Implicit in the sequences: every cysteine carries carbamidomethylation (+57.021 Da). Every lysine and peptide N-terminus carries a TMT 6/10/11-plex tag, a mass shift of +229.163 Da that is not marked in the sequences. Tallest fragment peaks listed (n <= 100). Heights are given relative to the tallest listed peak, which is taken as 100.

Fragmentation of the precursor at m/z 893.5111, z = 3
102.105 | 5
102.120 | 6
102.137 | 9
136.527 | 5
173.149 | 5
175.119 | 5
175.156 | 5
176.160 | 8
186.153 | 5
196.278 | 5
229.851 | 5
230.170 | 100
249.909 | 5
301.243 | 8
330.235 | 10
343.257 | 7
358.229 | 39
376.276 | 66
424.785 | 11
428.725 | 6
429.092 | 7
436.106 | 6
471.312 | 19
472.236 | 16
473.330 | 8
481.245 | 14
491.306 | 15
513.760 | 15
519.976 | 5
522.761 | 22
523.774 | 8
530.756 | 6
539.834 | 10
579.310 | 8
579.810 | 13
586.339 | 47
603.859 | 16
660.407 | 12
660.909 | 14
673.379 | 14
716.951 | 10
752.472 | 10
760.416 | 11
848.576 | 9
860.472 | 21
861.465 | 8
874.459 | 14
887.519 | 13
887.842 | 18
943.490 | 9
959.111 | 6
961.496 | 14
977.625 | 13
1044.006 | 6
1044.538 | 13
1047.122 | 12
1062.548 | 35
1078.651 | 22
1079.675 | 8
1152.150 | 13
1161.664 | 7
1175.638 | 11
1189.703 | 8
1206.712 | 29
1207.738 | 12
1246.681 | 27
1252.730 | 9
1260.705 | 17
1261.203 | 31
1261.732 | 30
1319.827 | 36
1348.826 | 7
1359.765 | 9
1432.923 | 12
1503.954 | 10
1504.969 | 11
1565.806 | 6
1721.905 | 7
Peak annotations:
* 376.276 = y1 +K
* 491.306 = y2 +D
* 848.576 = y3 +K
* 424.785 = y3++
* 977.625 = y4 +E
* 1078.651 = y5 +T
* 539.834 = y5++
* 1206.712 = y6 +Q
* 603.859 = y6++
* 1319.827 = y7 +L
* 660.407 = y7++
* 716.951 = y8++ +I
* 1503.954 = y9 +A
* 752.472 = y9++
* 1047.122 = y15++
* 358.229 = b1 +Q
* 471.312 = b2 +L
* 586.339 = b3 +D
* 673.379 = b4 +S
* 760.416 = b5 +S
* 874.459 = b6 +N
* 961.496 = b7 +S
* 1062.548 = b8 +T
* 1175.638 = b9 +I
* 1246.681 = b10 +A
* 1359.765 = b11 +I
* 1152.150 = b17++
* 1189.703 = y6-NH3
* 943.490 = b7-H2O
* 1044.538 = b8-H2O
* 330.235 = a1
* 887.519 = prec-H2O+++
* 887.842 = prec-NH3+++
* 660.909 = y7++ isotope
* 1504.969 = y9 isotope
Proposed peptide: QLDSSNSTIAILQTEKDK - confident, 99%
Modified residues: only the fixed ones
Elemental formula: C107[13C]12H203N26[15N]3O39
Monoisotopic mass: 2677.5107 Da
Precursor error: +0.3 ppm
Matched intensity: 56%
Backbone bonds with an ion: 17 of 17
Source protein: General vesicular transport factor p115 (Uso1, P41542)
Location: 877-894
Organism: Rattus norvegicus
Measured neutral mass: 2677.511 Da
Residues whose order the peaks leave open: none

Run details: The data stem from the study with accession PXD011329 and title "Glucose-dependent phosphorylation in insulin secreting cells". Sample origin: Rattus norvegicus. Protein digestion was performed with trypsin. Data acquired on LTQ Orbitrap Elite.